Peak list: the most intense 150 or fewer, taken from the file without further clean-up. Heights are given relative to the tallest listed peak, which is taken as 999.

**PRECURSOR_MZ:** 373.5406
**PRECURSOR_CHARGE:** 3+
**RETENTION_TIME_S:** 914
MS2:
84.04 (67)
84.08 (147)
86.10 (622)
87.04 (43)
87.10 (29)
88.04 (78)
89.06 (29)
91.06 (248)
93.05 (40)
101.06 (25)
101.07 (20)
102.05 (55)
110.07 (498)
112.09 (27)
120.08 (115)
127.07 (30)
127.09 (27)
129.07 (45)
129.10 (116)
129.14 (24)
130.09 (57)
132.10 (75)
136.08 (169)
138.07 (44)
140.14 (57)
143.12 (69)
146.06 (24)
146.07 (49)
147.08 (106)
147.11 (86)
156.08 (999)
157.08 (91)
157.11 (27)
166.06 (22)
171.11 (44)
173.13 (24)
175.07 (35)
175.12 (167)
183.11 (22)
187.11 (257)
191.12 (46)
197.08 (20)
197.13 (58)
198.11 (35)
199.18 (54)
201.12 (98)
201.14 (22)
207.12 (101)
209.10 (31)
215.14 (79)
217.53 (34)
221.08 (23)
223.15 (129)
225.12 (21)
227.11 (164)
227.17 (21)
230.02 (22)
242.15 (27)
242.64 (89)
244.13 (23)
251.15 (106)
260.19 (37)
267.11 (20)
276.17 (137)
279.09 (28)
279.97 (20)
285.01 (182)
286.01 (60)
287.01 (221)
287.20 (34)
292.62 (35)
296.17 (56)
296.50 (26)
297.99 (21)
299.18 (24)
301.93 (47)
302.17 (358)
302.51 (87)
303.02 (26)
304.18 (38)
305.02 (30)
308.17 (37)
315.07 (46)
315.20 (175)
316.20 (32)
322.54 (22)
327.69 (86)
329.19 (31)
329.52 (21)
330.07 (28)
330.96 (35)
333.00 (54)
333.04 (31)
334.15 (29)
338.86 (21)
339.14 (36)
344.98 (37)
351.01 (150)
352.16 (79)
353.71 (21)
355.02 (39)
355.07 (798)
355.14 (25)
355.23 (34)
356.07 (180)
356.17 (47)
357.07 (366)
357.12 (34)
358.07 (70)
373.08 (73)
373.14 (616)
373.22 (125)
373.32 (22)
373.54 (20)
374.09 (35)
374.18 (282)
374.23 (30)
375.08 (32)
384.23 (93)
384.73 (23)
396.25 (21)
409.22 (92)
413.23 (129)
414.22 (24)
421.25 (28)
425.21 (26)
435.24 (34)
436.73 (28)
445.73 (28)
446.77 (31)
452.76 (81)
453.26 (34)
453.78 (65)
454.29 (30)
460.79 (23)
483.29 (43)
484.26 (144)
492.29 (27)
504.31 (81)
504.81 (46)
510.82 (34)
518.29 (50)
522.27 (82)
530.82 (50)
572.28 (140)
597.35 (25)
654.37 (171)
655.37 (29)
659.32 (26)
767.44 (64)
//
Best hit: DVHLGIAHTR [99%]
Mods: none
Formula: C48H79N17O14
Explained intensity: 29%
Cleavages seen: 8 of 9
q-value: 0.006
Protein match: Glutamine--fructose-6-phosphate aminotransferase [isomerizing] 1 (Gfpt1, P47856)
Species: Mus musculus
Neutral mass: 1117.600 Da
Specificity: one end was not made by the enzyme
Order not shown by the fragments: D1-V2
Annotated peaks:
y1	175.12
y2	276.17
y3	413.23
y3++	207.12
y4	484.26
y4++	242.64
y5	597.35
y5++	299.18
y6	654.37
y6++	327.69
y7	767.44
y7++	384.23
y8++	452.76
y8+++	302.17
b3	352.16
b5	522.27
y1-H2O	157.11
y3-H2O++	198.11
b3-H2O	334.15
a1	88.04
a2	187.11
GIA internal	242.15
HLG internal	308.17
LGIA internal	355.23
HLGI internal	421.25
immonium L/I	86.10
immonium H	110.07
immonium R-NH3	112.09
immonium L/I iso1	87.10
y8+++ iso1	302.51
y7++ iso1	384.73
y8++ iso1	453.26
y6 iso1	655.37

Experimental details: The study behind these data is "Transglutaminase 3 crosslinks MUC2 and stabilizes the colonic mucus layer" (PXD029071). Sample: Mus musculus. Conditions of this sample: strain: C57BL/6N; material: colonic mucus, MUC2 gel band; genotype: wild type. Proteins were cut into peptides with trypsin. MS/MS on Q Exactive HF, fragmentation by HCD.